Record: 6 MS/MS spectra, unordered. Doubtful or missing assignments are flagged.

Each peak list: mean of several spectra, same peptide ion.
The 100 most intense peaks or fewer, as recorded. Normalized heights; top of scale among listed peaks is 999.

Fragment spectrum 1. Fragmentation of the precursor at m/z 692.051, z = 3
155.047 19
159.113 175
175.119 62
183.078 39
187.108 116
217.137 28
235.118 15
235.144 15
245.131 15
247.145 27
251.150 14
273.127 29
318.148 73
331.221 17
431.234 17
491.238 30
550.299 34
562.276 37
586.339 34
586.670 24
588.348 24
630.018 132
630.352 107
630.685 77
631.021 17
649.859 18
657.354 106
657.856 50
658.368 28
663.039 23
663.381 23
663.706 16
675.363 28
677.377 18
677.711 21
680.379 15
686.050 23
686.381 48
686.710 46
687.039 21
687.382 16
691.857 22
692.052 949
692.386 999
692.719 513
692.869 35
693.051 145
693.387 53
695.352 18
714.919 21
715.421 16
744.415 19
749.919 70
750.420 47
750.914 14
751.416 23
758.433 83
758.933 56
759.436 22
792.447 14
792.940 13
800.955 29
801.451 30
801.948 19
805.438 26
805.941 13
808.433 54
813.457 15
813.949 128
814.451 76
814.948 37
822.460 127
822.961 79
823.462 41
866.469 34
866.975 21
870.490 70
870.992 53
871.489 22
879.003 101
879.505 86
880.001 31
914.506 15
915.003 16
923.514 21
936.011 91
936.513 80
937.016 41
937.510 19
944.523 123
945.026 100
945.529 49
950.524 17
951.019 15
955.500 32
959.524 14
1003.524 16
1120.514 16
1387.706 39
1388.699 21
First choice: SVMLQSLNNIRTLRAMAR [near certain, 99%]
Elemental formula: C86H156N30O25S2 | Monoisotopic mass: 2073.1299 Da | Protein match: DNA-binding protein StpA (stpA, P0ACG1)
Marked peaks: prec+++ isotope 692.386; prec+++ 692.052; prec+++ 2nd isotope 692.719; a2 159.113; prec+++ 3rd isotope 693.051; y16+++ 630.018; b14++ 813.949; y14++ 822.460; y16++ 944.523; b2 187.108; y16+++ isotope 630.352; y15++ 879.003; y16++ isotope 945.026; y16-NH3++ 936.011; y15++ isotope 879.505; y13++ 758.433; y16-NH3++ isotope 936.513; y14++ isotope 822.961; y16+++ 2nd isotope 630.685; b14++ isotope 814.451; b3 318.148; y13-NH3++ 749.919; y15-NH3++ 870.490; y1 175.119; y13++ isotope 758.933; y15-NH3++ isotope 870.992; y16++ 2nd isotope 945.529; prec-NH3+++ 686.381; y13-NH3++ isotope 750.420; prec-NH3+++ isotope 686.710; y14++ 2nd isotope 823.462; y16-NH3++ 2nd isotope 937.016; b14++ 2nd isotope 814.948; y15+++ 586.339; y15++ 2nd isotope 880.001; y11++ 658.368; int(ML-CO) 217.137; b14-NH3++ 805.438; y15+++ isotope 586.670; y13-NH3++ 3rd isotope 751.416; y17+++ isotope 663.381; prec-H2O+++ 686.050; y17+++ 663.039; y13++ 2nd isotope 759.436; y15-NH3++ 2nd isotope 871.489; y12++ 714.919; prec-NH3+++ 2nd isotope 687.039; y16-NH3++ 3rd isotope 937.510; y11-NH3++ 649.859; b4 431.234; y16+++ 3rd isotope 631.021; b17++ 950.524; y12++ isotope 715.421; y17+++ 2nd isotope 663.706; prec-NH3+++ 3rd isotope 687.382; b17++ isotope 951.019; y14-H2O++ 813.457; int(ML) 245.131; y13-NH3++ 2nd isotope 750.914; b14-NH3++ isotope 805.941

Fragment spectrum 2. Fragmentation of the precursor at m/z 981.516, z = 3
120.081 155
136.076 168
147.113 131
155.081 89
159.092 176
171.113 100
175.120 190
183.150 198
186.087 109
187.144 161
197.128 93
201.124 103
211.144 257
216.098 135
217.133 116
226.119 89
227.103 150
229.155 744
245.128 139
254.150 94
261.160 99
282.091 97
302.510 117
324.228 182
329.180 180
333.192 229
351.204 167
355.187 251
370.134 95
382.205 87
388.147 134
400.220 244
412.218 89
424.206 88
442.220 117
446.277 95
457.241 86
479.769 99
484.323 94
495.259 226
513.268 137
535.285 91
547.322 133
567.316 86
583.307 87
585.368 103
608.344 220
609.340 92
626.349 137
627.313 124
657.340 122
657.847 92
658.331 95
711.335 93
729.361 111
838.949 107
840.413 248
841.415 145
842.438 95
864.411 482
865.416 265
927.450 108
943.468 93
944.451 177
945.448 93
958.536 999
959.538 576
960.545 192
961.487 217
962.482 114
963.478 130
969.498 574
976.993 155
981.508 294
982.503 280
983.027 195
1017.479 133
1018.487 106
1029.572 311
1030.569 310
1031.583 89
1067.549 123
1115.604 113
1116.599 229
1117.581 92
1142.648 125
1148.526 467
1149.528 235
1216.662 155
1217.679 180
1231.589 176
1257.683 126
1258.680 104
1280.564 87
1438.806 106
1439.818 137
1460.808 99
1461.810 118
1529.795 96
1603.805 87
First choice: TLNAYGPMLPELLGGSADLAPSNLTIWK [very likely, 90%]
Elemental formula: C134H212N32O40S | Monoisotopic mass: 2941.5259 Da | Protein match: Transketolase 2 (tktB, P33570)
Marked peaks: y8 958.536; y8 isotope 959.538; y9 1029.572; y9 isotope 1030.569; prec+++ 981.508; b4 400.220; y2 333.192; b9 961.487; y8 2nd isotope 960.545; b3 329.180; b9-NH3 944.451; W immonium 159.092; Y immonium 136.076; a2 187.144; int(PSNLT) 513.268; int(PSNLTI) 626.349; int(GSA) 216.098; y4 547.322; y1 147.113; b9 2nd isotope 963.478; y11 1257.683; y10 1142.648; b9 isotope 962.482; y11 isotope 1258.680; y8++ 479.769; y15 1529.795; y3 446.277; b9-H2O 943.468; b2-H2O 197.128; b9-NH3 isotope 945.448; int(PSNL) 412.218; y9 2nd isotope 1031.583; b4-H2O 382.205; int(PELLGG) 567.316

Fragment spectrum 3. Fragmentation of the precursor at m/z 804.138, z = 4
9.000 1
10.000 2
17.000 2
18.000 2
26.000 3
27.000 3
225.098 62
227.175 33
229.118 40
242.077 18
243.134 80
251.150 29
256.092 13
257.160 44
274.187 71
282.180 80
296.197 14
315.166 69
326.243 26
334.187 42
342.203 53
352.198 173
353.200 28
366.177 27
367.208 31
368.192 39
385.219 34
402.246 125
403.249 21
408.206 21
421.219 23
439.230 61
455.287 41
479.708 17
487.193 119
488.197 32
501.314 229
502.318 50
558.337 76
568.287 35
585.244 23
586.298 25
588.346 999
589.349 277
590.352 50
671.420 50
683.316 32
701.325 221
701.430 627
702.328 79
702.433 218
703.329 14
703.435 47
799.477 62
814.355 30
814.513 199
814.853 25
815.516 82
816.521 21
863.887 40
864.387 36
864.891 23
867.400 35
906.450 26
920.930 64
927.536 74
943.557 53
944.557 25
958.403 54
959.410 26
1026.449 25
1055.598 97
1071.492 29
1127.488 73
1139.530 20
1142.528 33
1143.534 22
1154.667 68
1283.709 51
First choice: TLHSFDPC[Carbamidomethyl]LAC[Carbamidomethyl]STHVLGDDGSELISVQVR [near certain, 99%]
Elemental formula: C136H217N39O47S2 | Monoisotopic mass: 3212.5230 Da | Protein match: Hydrogenase-1 large chain (hyaB, P0ACD8)
Marked peaks: y5 588.346; y6 701.430; y5 isotope 589.349; y4 501.314; b6 701.325; y6 isotope 702.433; y7 814.513; b3 352.198; y3 402.246; int(HSFD) 487.193; y7 isotope 815.516; int(EL) 243.134; b6 isotope 702.328; y2 274.187; int(SVQ) 315.166; int(HS) 225.098; b4 439.230; b8 958.403; y8 943.557; y4 isotope 502.318; y5 2nd isotope 590.352; y6 2nd isotope 703.435; y2-NH3 257.160; b3-H2O 334.187; b15++ 863.887; b15++ isotope 864.387; b5-H2O 568.287; y3-NH3 385.219; int(LI) 227.175; b10 1142.528; int(HSFD) isotope 488.197; b6-H2O 683.316; b14++ 814.355; int(LH) 251.150; b9 1071.492; b3 isotope 353.200; b8 isotope 959.410; b14++ isotope 814.853; b5 586.298; y8 isotope 944.557; b15++ 2nd isotope 864.891; b4-H2O 421.219; b10 isotope 1143.534; y7 2nd isotope 816.521; y3 isotope 403.249; b8++ 479.708; b6 2nd isotope 703.329

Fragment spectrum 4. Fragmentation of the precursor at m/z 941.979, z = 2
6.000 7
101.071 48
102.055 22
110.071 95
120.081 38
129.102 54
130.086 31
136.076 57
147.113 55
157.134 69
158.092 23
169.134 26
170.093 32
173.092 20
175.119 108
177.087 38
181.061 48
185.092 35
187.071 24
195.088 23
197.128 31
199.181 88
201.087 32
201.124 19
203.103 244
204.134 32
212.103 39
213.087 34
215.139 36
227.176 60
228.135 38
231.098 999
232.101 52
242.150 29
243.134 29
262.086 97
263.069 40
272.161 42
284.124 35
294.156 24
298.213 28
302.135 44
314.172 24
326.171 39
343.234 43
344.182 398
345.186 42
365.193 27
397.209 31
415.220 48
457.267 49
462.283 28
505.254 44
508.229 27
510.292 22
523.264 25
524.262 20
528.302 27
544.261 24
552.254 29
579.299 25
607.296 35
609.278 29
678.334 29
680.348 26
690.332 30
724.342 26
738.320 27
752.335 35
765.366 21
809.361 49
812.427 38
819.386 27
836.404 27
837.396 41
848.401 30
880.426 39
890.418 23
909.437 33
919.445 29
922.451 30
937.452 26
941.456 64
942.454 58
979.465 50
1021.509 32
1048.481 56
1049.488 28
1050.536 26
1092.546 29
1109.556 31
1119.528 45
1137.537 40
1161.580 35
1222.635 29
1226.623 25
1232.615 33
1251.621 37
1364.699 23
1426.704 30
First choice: TEIIAETGAGQHGVASALAS [very likely, 90%]
Elemental formula: C79H131N23O30 | Monoisotopic mass: 1881.9432 Da | Protein match: Tryptophan synthase beta chain (trpB, P0A879)
Marked peaks: b2 231.098; b3 344.182; a2 203.103; H immonium 110.071; int(II-CO) 199.181; int(II) 227.176; b2 isotope 232.101; b4 457.267; Q immonium 101.071; int(IAET) 415.220; int(AET) 302.135; y3-H2O 272.161; b3 isotope 345.186; b3-H2O 326.171; int(GVA) 228.135; y9 812.427; y2 177.087; int(EI-CO) 215.139; int(AET-H2O) 284.124; b2-H2O 213.087; int(AE) 201.087; y16 1426.704; y15++ 678.334; int(EI) 243.134; int(IIA) 298.213; int(HGVA) 365.193; b5 528.302; y12-H2O 1050.536; y14 1226.623; int(IAE) 314.172; int(HGV) 294.156; b14 1364.699; int(HG) 195.088; b5-H2O 510.292; E immonium 102.055; int(AE-CO) 173.092

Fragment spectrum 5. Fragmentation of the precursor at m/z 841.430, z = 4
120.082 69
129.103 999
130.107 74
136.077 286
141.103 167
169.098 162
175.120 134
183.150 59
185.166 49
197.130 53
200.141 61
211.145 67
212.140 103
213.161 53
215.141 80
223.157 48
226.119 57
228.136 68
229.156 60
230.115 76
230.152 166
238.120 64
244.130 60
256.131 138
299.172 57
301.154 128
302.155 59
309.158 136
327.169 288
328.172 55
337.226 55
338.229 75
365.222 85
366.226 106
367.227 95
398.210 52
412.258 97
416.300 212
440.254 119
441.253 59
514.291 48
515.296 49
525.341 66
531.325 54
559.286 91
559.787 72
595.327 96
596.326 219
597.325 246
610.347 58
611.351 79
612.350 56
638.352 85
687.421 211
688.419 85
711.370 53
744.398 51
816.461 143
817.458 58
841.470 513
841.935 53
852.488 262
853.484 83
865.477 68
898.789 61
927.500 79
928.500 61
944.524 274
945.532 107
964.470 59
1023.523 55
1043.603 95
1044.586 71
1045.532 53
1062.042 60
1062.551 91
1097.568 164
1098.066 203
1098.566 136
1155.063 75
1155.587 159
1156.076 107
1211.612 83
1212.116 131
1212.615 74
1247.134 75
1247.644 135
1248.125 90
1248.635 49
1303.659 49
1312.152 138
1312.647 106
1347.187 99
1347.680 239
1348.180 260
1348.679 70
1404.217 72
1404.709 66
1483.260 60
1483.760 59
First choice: TKPASAIAEAIDAGQRQFGEN[Deamidated]YVQEGVDKIR [near certain, 98%]
Elemental formula: C145H232N42O50 | Monoisotopic mass: 3361.6902 Da | Protein match: Pyridoxal phosphate homeostasis protein (yggS, P67080)
Marked peaks: int(PASA) 327.169; Y immonium 136.077; y8 944.524; y24++ isotope 1348.180; y24++ 1347.680; y3 416.300; y6 687.421; b2 230.152; y20++ 1155.587; y7 816.461; y23++ 1312.152; int(PAS) 256.131; y22++ 1247.644; y1 175.120; int(PASAI) 440.254; y8 isotope 945.532; y20++ isotope 1156.076; y23++ isotope 1312.647; b2-H2O 212.140; y10-NH3++ 595.327; y9 1043.603; y18++ 1062.551; b19+++ 638.352; y6 isotope 688.419; b13-H2O++ 611.351; y8-NH3 927.500; int(ASA) 230.115; y25++ 1404.217; y24++ 2nd isotope 1348.679; F immonium 120.082; y25++ isotope 1404.709; int(PAS-H2O) 238.120; y3-NH3++ 200.141; y24+++ 898.789; y8-NH3 isotope 928.500; y27++ 1483.260; int(PASAI) isotope 441.253; y27++ isotope 1483.760; y7 isotope 817.458; int(PASA) isotope 328.172; y4 531.325; y4-NH3 514.291

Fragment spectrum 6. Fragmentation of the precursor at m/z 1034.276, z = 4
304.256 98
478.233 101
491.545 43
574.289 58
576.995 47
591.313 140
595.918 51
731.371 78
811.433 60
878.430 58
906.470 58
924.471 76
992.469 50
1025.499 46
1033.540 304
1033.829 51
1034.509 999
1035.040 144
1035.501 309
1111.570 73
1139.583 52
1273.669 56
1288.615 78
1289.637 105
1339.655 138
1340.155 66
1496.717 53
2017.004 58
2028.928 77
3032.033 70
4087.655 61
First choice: SYLNIPAIISAAEITGAVAIHPGYGFLSEN[Deamidated]ANFAEQVER [toss-up, 60%]
Marked peaks: b5 591.313; y25++ 1339.655; b4 478.233; y6 731.371; y18 2028.928; y25++ isotope 1340.155; y7 878.430; b5-NH3 574.289; y8 992.469

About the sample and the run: The sample analysed here came from Escherichia coli. The experiment used HCD for fragmentation.